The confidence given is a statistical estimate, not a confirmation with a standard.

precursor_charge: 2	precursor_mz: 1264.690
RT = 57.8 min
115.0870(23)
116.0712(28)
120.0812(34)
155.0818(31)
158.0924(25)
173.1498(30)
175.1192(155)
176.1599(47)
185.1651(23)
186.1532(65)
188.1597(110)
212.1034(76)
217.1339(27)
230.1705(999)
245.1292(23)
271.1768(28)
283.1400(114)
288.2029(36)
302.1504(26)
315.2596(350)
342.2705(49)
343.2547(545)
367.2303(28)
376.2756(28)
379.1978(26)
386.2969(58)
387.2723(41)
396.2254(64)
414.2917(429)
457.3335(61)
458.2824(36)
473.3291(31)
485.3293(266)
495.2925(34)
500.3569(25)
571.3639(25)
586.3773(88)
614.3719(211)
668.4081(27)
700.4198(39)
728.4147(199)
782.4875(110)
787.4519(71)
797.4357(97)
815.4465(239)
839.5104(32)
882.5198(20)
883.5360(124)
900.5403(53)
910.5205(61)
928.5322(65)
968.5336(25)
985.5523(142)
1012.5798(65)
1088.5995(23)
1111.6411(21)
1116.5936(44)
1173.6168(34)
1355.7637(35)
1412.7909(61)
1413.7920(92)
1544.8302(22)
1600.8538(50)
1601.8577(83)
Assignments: 175.12 (y1 +R) | 288.20 (y2 +I) | 387.27 (y3 +V) | 500.36 (y4 +L) | 782.49 (y7 +PNA) | 883.54 (y8 +T) | 1012.58 (y9 +E) | 1111.64 (y10 +V) | 1355.76 (y12 +PF) | 1412.79 (y13 +G) | 1600.85 (y15 +GM) | 343.25 (b1 +(tmt)-I) | 414.29 (b2 +A) | 485.33 (b3 +A) | 614.37 (b4 +E) | 728.41 (b5 +N) | 815.45 (b6 +S) | 928.53 (b7 +I) | 985.55 (b8 +G) | 1116.59 (b9 +M) | 1173.62 (b10 +G) | 158.09 (y1-NH3) | 271.18 (y2-NH3) | 668.41 (y6-NH3) | 797.44 (b6-H2O) | 910.52 (b7-H2O) | 968.53 (b8-NH3) | 315.26 (a1) | 386.30 (a2) | 457.33 (a3) | 586.38 (a4) | 700.42 (a5) | 787.45 (a6) | 900.54 (a7) | 1088.60 (a9) | 155.08 (int GP) | 212.10 (int PN) | 217.13 (int PF-CO) | 245.13 (int PF) | 283.14 (int PNA) | 302.15 (int GPF) | 396.23 (int PNAL) | 495.29 (int PNALV) | 120.08 (immonium F) | 230.17 (whole tag) | 1413.79 (y13 13C) | 1601.86 (y15 13C)
Best candidate: (tmt)-IAAENSIGMGPFVETPNALVIR
Confidence: 0.99
Modified residues: a TMT 6/10/11-plex tag on the N-terminus
Molecular formula: C110[13C]4H187N28[15N]O33S
Theoretical neutral mass: 2527.3671 Da
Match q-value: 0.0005
Protein: Titin (Ttn, A2ASS6)
Protein's organism: Mus musculus
Observed mass: 2527.365 Da

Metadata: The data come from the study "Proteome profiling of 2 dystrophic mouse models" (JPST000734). The sample comes from Mus musculus. Recorded for this sample: strain: C57BL/6 background; material: tibialis anterior muscle; health: mixed: healthy and Duchenne muscular dystrophy models; multiplexed genotypes: wild type, mdx, mdx52 (3 mice each); fraction: IEF fraction 47. Proteins were proteolysed with trypsin. The instrument was Q Exactive, and the fragmentation method was HCD.